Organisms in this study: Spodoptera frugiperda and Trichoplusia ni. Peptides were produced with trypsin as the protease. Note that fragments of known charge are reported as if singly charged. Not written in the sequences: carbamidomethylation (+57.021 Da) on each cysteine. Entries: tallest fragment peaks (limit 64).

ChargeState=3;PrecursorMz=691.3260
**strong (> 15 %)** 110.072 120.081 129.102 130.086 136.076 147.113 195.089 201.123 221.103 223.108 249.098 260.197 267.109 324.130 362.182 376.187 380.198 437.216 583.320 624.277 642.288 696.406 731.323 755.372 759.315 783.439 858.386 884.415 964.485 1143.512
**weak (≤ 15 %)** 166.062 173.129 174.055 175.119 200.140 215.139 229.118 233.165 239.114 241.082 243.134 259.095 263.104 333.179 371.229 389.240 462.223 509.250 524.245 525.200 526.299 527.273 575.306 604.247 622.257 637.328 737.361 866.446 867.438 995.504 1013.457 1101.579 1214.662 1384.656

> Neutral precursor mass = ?
Neutral mass = 3 × (m/z − 1.00728) = 2070.956 Da.

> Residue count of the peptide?
Length: 17 residues.

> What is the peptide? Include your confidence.
EHLFDLEEEM(ox)SIGHEIK
Confidence: almost certain, 99%

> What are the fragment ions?
110.072 [Imm-H] | 267.109 [b2] | 249.098 [b2-H2O] | 147.113 [y1] | 583.320 [y5] | 624.277 [b5-H2O] | 129.102 [y1-H2O] | 783.439 [y7] | 130.086 [y1-NH3] | 260.197 [y2] | 362.182 [b3-H2O] | 324.130 [int GHE] | 755.372 [b6] | 642.288 [b5] | 120.081 [Imm-F] | 376.187 [int LFD] | 884.415 [b7] | 201.123 [int SI] | 195.089 [int GH] | 696.406 [y6] | 437.216 [int IGHE] | 1013.457 [b8] | 241.082 [int EE-H2O] | 371.229 [y3-H2O] | 263.104 [int FD] | 526.299 [y4] | 173.129 [int SI-CO] | 259.095 [int EE] | 737.361 [b6-H2O] | 229.118 [int DL] | 243.134 [int LE] | 389.240 [y3] | 215.139 [int LE-CO] | 239.114 [a2] | 509.250 [b4-H2O]